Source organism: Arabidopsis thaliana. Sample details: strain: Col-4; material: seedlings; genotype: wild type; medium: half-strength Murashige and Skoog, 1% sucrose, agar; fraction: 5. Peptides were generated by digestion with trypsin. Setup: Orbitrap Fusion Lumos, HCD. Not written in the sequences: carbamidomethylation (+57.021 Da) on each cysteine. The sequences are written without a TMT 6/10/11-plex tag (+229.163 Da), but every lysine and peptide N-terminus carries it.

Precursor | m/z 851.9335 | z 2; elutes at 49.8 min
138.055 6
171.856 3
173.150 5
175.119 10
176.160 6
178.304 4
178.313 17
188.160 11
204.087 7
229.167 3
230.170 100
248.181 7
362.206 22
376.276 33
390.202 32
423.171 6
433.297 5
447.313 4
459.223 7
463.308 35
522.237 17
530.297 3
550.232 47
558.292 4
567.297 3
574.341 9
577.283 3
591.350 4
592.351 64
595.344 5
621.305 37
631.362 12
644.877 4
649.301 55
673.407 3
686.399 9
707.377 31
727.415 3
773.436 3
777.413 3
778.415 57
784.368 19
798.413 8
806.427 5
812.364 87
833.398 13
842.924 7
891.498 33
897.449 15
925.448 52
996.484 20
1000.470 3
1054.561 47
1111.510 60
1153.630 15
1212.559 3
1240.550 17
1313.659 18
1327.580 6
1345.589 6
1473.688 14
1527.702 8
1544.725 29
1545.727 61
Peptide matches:
* CCVYIADESK, high
Modified residues: only the fixed ones
Chemical formula: C67[13C]8H121N15[15N]2O23S2
Calculated monoisotopic mass: 1701.8472 Da
Intensity explained: 76%
Measured neutral mass: 1701.852 Da
Residues whose order the peaks leave open: none
Fragment assignments: {"230.170": "tag ion", "362.206": "a1", "376.276": "y1", "390.202": "b1", "423.171": "int CVY", "463.308": "y2", "522.237": "a2", "550.232": "b2", "574.341": "y3-18", "592.351": "y3", "621.305": "a3", "649.301": "b3", "707.377": "y4", "778.415": "y5", "784.368": "a4", "812.364": "b4", "842.924": "prec-18(2+)", "891.498": "y6", "897.449": "a5", "925.448": "b5", "996.484": "b6", "1054.561": "y7", "1111.510": "b7", "1153.630": "y8", "1212.559": "a8", "1240.550": "b8", "1313.659": "y9", "1327.580": "b9"}